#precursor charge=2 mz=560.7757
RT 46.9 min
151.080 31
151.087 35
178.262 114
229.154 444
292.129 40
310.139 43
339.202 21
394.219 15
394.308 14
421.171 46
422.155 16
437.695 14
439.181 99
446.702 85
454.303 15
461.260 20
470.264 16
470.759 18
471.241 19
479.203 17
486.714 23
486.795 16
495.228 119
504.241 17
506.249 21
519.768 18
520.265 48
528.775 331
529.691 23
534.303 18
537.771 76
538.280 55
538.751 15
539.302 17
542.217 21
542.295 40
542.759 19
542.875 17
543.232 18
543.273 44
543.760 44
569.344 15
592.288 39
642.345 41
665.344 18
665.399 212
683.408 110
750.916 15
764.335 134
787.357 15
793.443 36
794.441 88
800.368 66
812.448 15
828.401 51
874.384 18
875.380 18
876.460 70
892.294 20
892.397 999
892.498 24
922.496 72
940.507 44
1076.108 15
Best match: M[Oxidation]PPHIGDQPL, near certain
Modified residues: oxidation on M1
Precursor error: -1.3 ppm
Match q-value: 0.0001
From protein: Flavin reductase (NADPH) (BLVRB, P30043)
Position in protein: 150-159
Protein's organism: Homo sapiens
Neutral mass: 1119.537 Da
Assigned peaks:
b8+: 892.397
y2+: 229.154
prec-CH4SO++: 528.775
b7+: 764.335
b9++: 495.228
b8++: 446.702
y8+: 876.460
b8-CH4SO+: 828.401
y6+: 642.345
b5+: 592.288
b9-NH3++: 486.714
y3-H2O+: 339.202
b8-H2O+ isotope: 875.380
b8-H2O+: 874.384
b4+: 479.203
b8-H2O++: 437.695

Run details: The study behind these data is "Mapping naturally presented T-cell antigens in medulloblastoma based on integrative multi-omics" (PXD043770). Taxonomy: Homo sapiens. Experimental condition: material: brain tumor tissue; clinical group: medulloblastoma; extract: HLA class I immunoprecipitation (W6/32). These peptides were analyzed without prior protease digestion. Instrument: Orbitrap Fusion Lumos, CID.